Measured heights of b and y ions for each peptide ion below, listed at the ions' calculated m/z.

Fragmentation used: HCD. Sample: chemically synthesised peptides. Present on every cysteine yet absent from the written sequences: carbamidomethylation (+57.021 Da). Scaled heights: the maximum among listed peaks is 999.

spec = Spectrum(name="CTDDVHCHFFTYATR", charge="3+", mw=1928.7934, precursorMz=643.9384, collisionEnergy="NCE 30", mass_to_charge=[834.865,758.383,670.304,885.389,611.315,905.452,719.838,777.351,1042.510,510.267,262.086,601.774,1202.541,492.139,175.119,586.716,513.182,347.204,1025.356,377.113,521.759,660.250,1339.600], abundance=[999,710,644,585,555,496,408,313,291,261,238,234,210,179,170,150,129,117,56,45,43,39,35], ann=["y13^2","y6","y10^2","y14^2","y5","y7","y11^2","y12^2","y8","y4","b2","y9^2","y9","b4","y1","b9^2","b8^2","y3","b8","b3","y8^2","b10^2","y10"])

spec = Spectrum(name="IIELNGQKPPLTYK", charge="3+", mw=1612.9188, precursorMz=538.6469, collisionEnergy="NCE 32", mass_to_charge=[694.383,718.413,750.925,629.861,573.319,227.175,147.113,310.176,846.508,411.224,621.361,1031.588,1145.631,356.218,516.298,359.710,974.567,311.184,1258.715,1090.625], abundance=[999,754,454,304,253,191,190,182,135,124,106,104,93,62,51,30,26,26,25,9], ann=["y12^2","y6","y13^2","y11^2","y10^2","b2","y1","y2","y7","y3","y5","y9","y10","b3","y9^2","y6^2","y8","y5^2","y11","b10"])

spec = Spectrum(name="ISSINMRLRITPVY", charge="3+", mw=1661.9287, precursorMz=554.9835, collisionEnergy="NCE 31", mass_to_charge=[775.430,731.914,741.435,182.081,643.374,201.123,688.398,378.202,631.856,691.900,536.308,574.834,479.250,861.519,592.850,281.150,592.334,288.155], abundance=[999,475,257,173,130,64,32,19,18,12,8,5,3,3,3,2,2,2], ann=["y13^2","y12^2","b13^2","y1","b11^2","b2","y11^2","y3","y10^2","b12^2","b9^2","y9^2","y4","y7","b10^2","y2","y5","b3"])

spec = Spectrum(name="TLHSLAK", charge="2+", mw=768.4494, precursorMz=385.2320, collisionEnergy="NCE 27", mass_to_charge=[555.325,278.166,147.113,418.266,334.708,215.139,623.351,352.198,218.150,331.234,668.409,439.230,552.314], abundance=[999,889,731,382,296,163,127,125,96,73,68,40,31], ann=["y5","y5^2","y1","y4","y6^2","b2","b6","b3","y2","y3","y6","b4","b5"])

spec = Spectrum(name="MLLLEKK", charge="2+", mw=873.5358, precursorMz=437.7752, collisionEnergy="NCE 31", mass_to_charge=[630.419,245.132,743.503,517.334,275.208,404.250,358.216,147.113,372.255,315.713,471.300,600.343], abundance=[999,448,400,376,366,173,101,95,57,54,9,5], ann=["y5","b2","y6","y4","y2","y3","b3","y1","y6^2","y5^2","b4","b5"])

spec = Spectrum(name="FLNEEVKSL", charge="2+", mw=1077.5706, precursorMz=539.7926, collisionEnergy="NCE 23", mass_to_charge=[818.425,261.160,704.383,347.229,219.134,575.340,947.483,409.716,732.356,931.509,446.297,375.203,132.102,504.245,860.451,633.288,466.258], abundance=[999,422,189,186,152,135,109,107,101,95,93,86,72,58,58,49,40], ann=["y7","b2","y6","y3","y2","y5","b8","y7^2","b6","y8","y4","b3","y1","b4","b7","b5","y8^2"])